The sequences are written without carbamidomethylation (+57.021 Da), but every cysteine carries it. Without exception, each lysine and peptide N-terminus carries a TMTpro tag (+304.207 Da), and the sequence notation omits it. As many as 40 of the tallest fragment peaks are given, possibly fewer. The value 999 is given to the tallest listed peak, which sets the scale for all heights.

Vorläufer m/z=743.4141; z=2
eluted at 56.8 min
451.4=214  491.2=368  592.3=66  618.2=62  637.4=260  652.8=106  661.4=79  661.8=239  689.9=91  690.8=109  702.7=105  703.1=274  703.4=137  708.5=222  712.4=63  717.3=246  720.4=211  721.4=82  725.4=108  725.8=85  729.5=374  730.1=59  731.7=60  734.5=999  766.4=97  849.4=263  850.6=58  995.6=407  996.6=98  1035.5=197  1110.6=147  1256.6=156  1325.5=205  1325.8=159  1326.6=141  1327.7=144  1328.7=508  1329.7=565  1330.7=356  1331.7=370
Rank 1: ADTQEWK [almost certain]
Calculated monoisotopic mass: 1484.8120 Da
Mass error: +1.1 ppm
Backbone bonds with an ion: 6 of 6
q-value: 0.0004
Organism: Streptomyces formicae
Precursor neutral mass: 1484.814 Da
Ion assignments:
451.4 y1
637.4 y2
766.4 y3
995.6 y5
1110.6 y6
491.2 b2
592.3 b3
720.4 b4
849.4 b5
1035.5 b6
703.4 b4-NH3
734.5 parent-H2O++
721.4 b4 iso1
850.6 b5 iso1
996.6 y5 iso1

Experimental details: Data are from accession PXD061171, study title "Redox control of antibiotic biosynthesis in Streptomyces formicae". This one is from Streptomyces formicae. Sample conditions: material: whole-cell biomass; medium: SFM agar; time: 5 days growth. The protein sample was treated with trypsin for digestion. MS/MS on Orbitrap Eclipse, fragmentation by CID. Expect fragment mass errors of up to 0.5 m/z.